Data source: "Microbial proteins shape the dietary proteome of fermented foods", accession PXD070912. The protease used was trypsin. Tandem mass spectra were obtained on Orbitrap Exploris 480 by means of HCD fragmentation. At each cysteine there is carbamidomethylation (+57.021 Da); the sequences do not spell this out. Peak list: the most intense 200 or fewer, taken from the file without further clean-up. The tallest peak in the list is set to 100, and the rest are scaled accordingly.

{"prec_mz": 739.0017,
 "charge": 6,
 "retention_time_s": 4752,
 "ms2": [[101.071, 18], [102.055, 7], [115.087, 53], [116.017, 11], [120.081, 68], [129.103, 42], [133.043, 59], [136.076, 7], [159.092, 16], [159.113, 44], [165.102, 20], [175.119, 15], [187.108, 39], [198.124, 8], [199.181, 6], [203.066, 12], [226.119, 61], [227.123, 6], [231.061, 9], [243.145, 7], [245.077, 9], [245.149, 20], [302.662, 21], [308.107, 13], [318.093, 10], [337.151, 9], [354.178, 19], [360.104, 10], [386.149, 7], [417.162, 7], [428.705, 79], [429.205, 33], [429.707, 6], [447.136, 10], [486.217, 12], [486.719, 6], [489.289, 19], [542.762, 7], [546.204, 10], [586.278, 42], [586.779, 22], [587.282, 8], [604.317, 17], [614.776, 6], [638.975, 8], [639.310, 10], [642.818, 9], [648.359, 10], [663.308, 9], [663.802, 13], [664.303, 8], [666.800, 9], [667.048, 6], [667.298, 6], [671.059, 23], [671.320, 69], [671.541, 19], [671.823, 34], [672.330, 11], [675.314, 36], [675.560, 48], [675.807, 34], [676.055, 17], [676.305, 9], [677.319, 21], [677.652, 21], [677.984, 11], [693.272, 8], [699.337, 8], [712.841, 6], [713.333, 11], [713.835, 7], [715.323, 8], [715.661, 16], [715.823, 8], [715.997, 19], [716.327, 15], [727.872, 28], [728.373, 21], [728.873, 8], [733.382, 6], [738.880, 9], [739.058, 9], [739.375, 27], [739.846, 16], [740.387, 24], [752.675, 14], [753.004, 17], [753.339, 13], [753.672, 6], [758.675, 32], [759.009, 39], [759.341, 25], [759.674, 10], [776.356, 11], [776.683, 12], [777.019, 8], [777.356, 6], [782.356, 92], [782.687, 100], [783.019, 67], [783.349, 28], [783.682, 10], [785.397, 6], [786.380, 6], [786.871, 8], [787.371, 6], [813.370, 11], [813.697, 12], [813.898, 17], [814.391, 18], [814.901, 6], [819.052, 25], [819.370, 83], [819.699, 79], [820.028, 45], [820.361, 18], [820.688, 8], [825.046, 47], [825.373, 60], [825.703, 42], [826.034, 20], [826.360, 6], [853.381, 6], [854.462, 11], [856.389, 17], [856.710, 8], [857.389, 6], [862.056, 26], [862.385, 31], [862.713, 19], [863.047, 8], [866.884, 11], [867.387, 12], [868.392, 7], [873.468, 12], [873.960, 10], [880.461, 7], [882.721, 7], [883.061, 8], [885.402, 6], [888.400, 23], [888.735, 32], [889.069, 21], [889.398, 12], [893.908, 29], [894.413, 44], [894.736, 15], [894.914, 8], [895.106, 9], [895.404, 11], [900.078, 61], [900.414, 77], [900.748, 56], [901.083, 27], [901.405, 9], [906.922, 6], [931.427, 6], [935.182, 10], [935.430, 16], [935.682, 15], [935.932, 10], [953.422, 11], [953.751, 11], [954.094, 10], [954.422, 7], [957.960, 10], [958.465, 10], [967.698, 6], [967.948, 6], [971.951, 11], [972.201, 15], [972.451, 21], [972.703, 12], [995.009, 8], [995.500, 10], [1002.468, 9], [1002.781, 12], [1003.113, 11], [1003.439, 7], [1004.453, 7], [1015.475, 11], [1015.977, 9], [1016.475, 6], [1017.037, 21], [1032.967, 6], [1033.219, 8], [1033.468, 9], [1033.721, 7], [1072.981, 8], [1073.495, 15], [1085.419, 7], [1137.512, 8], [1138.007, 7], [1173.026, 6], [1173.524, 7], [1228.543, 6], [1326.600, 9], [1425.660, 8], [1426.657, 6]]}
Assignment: VSDDEFNNYKLVFCPQQAEDDKCGDIGISIDHDDGTRR (firm, 99%)
Mass error: +0.1 ppm; Bond coverage: 25 of 37; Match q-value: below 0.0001; Neutral mass: 4427.967 Da; Stretches of unproven order: V1-S2, N7-L11, P15-Q16, G24-D25, I26-G27, H32-D33, G35-R37
Fragment annotation: 175.119 (y(1)); 489.289 (y(4)); 245.149 (y(4) 2+); 604.317 (y(5)); 302.662 (y(5) 2+); 428.705 (y(7) 2+); 486.217 (y(8) 2+); 542.762 (y(9) 2+); 586.278 (y(10) 2+); 642.818 (y(11) 2+); 727.872 (y(13) 2+); 813.898 (y(15) 2+); 893.908 (y(16) 2+); 957.960 (y(17) 2+); 638.975 (y(17) 3+); 1015.475 (y(18) 2+); 677.319 (y(18) 3+); 1072.981 (y(19) 2+); 715.661 (y(19) 3+); 1137.512 (y(20) 2+); 758.675 (y(20) 3+); 1173.026 (y(21) 2+); 782.356 (y(21) 3+); 825.046 (y(22) 3+); 900.078 (y(24) 3+); 953.422 (y(25) 3+); 187.108 (b(2)); 417.162 (b(4)); 546.204 (b(5)); 693.272 (b(6)); 663.308 (b(11) 2+); 712.841 (b(12) 2+); 786.380 (b(13) 2+); 885.402 (y(16)-NH3 2+); 1228.543 (y(22)-NH3 2+); 159.113 (a(2)); 198.124 (int. PQ-CO); 203.066 (int. SD); 226.119 (int. PQ); 231.061 (int. DD); 245.077 (int. DE); 308.107 (int. FC); 318.093 (int. SDD); 354.178 (int. PQQ); 360.104 (int. DDE); 386.149 (int. CPQ); 447.136 (int. SDDE); 101.071 (Q immonium); 102.055 (E immonium); 120.081 (F immonium); 133.043 (C(cam) immonium); 136.076 (Y immonium); 227.123 (int. PQ isotope); 429.205 (y(7) 2+ isotope); 429.707 (y(7) 2+ 2nd isotope); 486.719 (y(8) 2+ isotope); 586.779 (y(10) 2+ isotope); 587.282 (y(10) 2+ 2nd isotope); 639.310 (y(17) 3+ isotope); 677.652 (y(18) 3+ isotope); 677.984 (y(18) 3+ 2nd isotope); 715.997 (y(19) 3+ isotope); 716.327 (y(19) 3+ 2nd isotope); 728.373 (y(13) 2+ isotope); 728.873 (y(13) 2+ 2nd isotope); 759.009 (y(20) 3+ isotope); 759.341 (y(20) 3+ 2nd isotope); 759.674 (y(20) 3+ 3rd isotope); 782.687 (y(21) 3+ isotope); 783.019 (y(21) 3+ 2nd isotope); 783.349 (y(21) 3+ 3rd isotope); 825.373 (y(22) 3+ isotope); 825.703 (y(22) 3+ 2nd isotope); 826.034 (y(22) 3+ 3rd isotope); 894.413 (y(16) 2+ isotope); 894.914 (y(16) 2+ 2nd isotope); 900.414 (y(24) 3+ isotope); 900.748 (y(24) 3+ 2nd isotope); 901.083 (y(24) 3+ 3rd isotope); 953.751 (y(25) 3+ isotope); 958.465 (y(17) 2+ isotope); 1015.977 (y(18) 2+ isotope); 1016.475 (y(18) 2+ 2nd isotope); 1138.007 (y(20) 2+ isotope); 1173.524 (y(21) 2+ isotope)